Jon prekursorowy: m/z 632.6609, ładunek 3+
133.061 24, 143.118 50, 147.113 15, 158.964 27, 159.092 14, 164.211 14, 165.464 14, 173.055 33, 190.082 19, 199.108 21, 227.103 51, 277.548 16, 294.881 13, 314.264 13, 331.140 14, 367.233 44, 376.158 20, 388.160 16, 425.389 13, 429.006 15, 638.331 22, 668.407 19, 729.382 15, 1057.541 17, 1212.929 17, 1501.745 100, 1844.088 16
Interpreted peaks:
mz,ion
1501.75,y13
638.33,y11++
668.41,y6
1057.54,y9
147.11,y1
Proposed peptide: (pyro)-QLGIPEFAC(cam)TQHSILAK
Match probability: 90%
Close rivals: none
Modified residues: cyclisation to pyroglutamate on the N-terminus and carbamidomethylation on C9
Calculated mass: 1894.9611 Da
Backbone bonds with an ion: 5 of 16
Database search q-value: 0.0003
Protein match: PDGLE domain-containing protein (NCAV_0486, A0A2K5APZ8)
Position in protein: 56-72
Neutral mass: 1894.961 Da
Order taken from the database: Q1-I4, P5-E6, F7-A8, C9-Q11, H12-A16

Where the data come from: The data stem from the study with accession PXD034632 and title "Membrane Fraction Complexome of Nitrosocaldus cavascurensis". The sample analysed here came from Candidatus Nitrosocaldus cavascurensis. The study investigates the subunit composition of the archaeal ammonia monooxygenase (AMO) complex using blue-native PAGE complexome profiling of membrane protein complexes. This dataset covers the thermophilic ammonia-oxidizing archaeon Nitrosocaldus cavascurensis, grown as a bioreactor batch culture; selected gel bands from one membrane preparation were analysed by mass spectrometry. The sample: material: cell membrane fraction; medium: freshwater medium with 1 mM ammonium chloride and 1 mM pyruvate; setting: bioreactor batch culture at 68 °C, pH 7.0; extract: n-dodecyl-beta-D-maltoside solubilized membrane proteins, blue-native PAGE gel bands. Proteolytic enzyme: trypsin. Instrument = Q Exactive HF. Fragments with a clear isotope pattern were recalculated as singly charged ions.